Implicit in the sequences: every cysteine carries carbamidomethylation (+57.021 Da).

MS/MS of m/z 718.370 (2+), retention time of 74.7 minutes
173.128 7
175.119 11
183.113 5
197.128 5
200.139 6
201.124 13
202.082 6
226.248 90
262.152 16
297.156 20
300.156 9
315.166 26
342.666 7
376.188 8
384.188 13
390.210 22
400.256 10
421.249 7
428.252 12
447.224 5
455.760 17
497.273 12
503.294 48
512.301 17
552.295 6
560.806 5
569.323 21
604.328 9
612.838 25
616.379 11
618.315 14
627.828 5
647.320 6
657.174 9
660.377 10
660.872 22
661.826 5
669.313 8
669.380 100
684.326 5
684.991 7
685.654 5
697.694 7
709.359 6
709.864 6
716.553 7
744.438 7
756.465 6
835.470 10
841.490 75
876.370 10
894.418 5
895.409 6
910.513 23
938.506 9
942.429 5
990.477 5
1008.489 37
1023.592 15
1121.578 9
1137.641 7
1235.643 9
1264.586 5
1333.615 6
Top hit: ISNIS[Phospho]PQILQSR
Match confidence: almost certain
Runners-up: n/a
PTMs: phosphorylation on S5; Elemental formula: C58H103N18O22P; Backbone bonds with an ion: 11 of 11; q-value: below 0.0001; From protein: Formin-like protein 1 (FH1, Q9SE97); Observed mass: 1434.725 Da; Order not fixed by the main ion series: none
Peaks accounted for: 175.119 is y1, 262.152 is y2, 390.210 is y3, 503.294 is y4, 616.379 is y5, 744.438 is y6, 841.490 is y7, 421.249 is y7^2+, 1008.489 is y8, 1121.578 is y9, 618.315 is y10^2+, 661.826 is y11^2+, 201.124 is b2, 315.166 is b3, 428.252 is b4, 910.513 is y8-H3PO4, 990.477 is y8-H2O, 455.760 is y8-H3PO4^2+, 1023.592 is y9-H3PO4, 512.301 is y9-H3PO4^2+, 1137.641 is y10-H3PO4, 569.323 is y10-H3PO4^2+, 612.838 is y11-H3PO4^2+, 183.113 is b2-H2O, 297.156 is b3-H2O, 497.273 is b5-H3PO4, 835.470 is b8-H3PO4, 173.128 is a2, 400.256 is a4, 669.380 is precursor-H3PO4^2+, 709.359 is precursor-H2O^2+, 202.082 is SN internal, 709.864 is precursor-H2O^2+ isotope

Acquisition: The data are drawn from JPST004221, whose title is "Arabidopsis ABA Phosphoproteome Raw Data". The sample was prepared from Arabidopsis thaliana. Experimental condition: strain: Col-0; genotype: wild type; material: root; treatment: abscisic acid (ABA); dose: 50 µM; time: 0 min; extract: phosphopeptide enrichment (HAMMOC). The sample was digested using trypsin. Tandem mass spectra were obtained on Q Exactive by means of HCD fragmentation.